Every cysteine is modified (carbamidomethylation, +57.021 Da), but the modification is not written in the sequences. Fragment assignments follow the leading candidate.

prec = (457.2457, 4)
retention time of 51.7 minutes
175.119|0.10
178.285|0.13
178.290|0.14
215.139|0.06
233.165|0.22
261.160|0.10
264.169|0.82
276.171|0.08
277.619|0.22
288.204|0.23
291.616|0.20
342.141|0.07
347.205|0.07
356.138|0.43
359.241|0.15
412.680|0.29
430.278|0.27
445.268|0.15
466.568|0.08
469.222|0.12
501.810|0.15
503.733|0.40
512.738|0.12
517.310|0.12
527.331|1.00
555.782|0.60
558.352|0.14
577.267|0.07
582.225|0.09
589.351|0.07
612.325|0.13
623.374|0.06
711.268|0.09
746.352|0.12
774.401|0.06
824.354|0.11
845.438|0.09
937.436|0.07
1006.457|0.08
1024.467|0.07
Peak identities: y1 +R = 175.119, y2 +I = 288.204, y3 +A = 359.241, y4 +A = 430.278, y5 +P = 527.331, y5++ = 264.169, y8++ +SFK = 445.268, y9++ +L = 501.810, y10++ +L = 558.352, b4 = 582.225, b4++ = 291.616, b5 +E = 711.268, b5++ = 356.138, b6 +L = 824.354, b6++ = 412.680, b7 +L = 937.436, b7++ = 469.222, b8 +S = 1024.467, b8++ = 512.738, b8-H2O = 1006.457, b8-H2O++ = 503.733, b9-H2O++ = 577.267, FK internal = 276.171
Likeliest peptide: HFCHELLSFKPAAIR
Assignment confidence: high, 99%
Mods: only the fixed ones; Calculated monoisotopic mass: 1824.9457 Da; Bonds covered: 10 of 14; Neutral mass: 1824.954 Da; Residues whose order the peaks leave open: H1-H4, F9-K10

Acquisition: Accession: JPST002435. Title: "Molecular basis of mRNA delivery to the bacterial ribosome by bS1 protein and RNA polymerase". The sample was prepared from Escherichia coli. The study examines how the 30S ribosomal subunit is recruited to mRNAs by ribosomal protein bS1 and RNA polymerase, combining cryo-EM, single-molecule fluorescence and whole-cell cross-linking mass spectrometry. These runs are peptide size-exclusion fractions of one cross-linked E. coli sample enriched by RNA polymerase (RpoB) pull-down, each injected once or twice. Conditions of this sample: fraction: peptide SEC fraction 10. Protease used: trypsin. Fragmentation was carried out by HCD, with Orbitrap Fusion Lumos as the instrument.